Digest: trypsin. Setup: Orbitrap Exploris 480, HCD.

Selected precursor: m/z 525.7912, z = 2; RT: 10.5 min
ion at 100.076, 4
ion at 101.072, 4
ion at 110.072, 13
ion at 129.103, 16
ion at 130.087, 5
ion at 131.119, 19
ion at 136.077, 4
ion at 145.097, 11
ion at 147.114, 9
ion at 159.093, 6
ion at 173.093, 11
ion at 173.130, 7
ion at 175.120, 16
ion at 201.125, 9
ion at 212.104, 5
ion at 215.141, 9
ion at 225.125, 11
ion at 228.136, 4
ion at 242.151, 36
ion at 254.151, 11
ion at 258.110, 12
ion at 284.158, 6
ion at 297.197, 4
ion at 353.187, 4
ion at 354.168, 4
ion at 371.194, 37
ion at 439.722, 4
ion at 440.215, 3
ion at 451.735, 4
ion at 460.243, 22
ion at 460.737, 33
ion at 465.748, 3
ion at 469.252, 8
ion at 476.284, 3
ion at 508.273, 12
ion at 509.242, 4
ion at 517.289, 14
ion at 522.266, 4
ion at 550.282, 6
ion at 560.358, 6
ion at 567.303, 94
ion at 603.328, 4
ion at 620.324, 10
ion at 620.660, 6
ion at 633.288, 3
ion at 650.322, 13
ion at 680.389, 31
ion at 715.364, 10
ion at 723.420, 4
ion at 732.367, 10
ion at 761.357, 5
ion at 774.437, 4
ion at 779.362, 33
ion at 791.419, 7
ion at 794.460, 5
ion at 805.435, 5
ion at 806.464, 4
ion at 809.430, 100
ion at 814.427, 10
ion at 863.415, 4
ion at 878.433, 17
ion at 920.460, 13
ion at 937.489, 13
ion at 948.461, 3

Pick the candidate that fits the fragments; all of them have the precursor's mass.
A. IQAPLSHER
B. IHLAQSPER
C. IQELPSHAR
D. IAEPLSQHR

Option C, IQELPSHAR.

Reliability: 99%
Ions assigned:
y1+: 175.120
y5+: 567.303
y5++: 284.158
y6+: 680.389
y7+: 809.430
y8+: 937.489
y8++: 469.252
b2+: 242.151
b3+: 371.194
y5-NH3+: 550.282
y7-H2O+: 791.419
y8-NH3+: 920.460
y8-H2O++: 460.243
y8-NH3++: 460.737
b2-NH3+: 225.125
b3-H2O+: 353.187
b3-NH3+: 354.168
internal QE: 258.110
immonium Q: 101.072
immonium H: 110.072